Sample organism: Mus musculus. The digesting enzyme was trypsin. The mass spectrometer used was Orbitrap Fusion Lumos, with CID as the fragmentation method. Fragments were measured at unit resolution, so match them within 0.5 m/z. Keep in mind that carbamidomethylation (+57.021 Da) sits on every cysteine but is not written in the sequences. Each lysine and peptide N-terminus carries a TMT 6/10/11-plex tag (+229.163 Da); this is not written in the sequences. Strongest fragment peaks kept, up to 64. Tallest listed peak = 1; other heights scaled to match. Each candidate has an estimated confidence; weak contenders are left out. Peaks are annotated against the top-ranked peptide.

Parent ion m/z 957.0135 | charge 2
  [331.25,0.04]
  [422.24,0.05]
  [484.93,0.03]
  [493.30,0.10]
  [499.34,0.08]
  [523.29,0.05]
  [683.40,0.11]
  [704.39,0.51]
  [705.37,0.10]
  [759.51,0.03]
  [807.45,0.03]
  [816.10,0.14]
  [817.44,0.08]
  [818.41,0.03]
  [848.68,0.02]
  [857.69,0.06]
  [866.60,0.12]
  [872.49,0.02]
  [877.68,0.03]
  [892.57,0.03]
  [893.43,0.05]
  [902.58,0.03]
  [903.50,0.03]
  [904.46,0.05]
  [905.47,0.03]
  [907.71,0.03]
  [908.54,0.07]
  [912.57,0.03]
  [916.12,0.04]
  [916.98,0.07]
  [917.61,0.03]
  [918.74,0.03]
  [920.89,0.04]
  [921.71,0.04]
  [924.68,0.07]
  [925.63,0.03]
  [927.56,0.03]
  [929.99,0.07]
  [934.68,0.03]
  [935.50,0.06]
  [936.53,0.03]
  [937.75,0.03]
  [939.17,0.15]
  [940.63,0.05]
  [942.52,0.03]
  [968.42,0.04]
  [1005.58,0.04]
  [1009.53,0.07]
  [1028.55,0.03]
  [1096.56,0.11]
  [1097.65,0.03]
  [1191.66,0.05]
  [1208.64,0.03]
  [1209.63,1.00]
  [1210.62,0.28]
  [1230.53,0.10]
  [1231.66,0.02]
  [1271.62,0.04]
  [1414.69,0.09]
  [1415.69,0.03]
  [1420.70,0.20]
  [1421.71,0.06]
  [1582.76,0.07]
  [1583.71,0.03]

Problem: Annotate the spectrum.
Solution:
331.25	b1
493.30	y4
499.34	b3
683.40	b5
704.39	y6
705.37	y6 M+1
817.44	y7
818.41	y7 M+1
904.46	y8
905.47	y8 M+1
908.54	b7
1005.58	y9
1009.53	b8
1096.56	b9
1097.65	b9 M+1
1191.66	b10-H2O
1209.63	b10
1210.62	b10 M+1
1230.53	y11
1231.66	y11 M+1
1414.69	y13
1415.69	y13 M+1
1420.70	b12
1421.71	b12 M+1
1582.76	y15
1583.71	y15 M+1

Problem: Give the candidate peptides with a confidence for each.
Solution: TPAPSPQTSLPNPITY - 0.99

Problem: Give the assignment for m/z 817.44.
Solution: That's y7 at m/z 817.44, in other words the last 7 residues (LPNPITY), charge 1+.

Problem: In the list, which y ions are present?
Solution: y4, y6, y7, y8, y9, y11, y13 and y15.

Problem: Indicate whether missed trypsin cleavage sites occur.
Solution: No missed cleavages.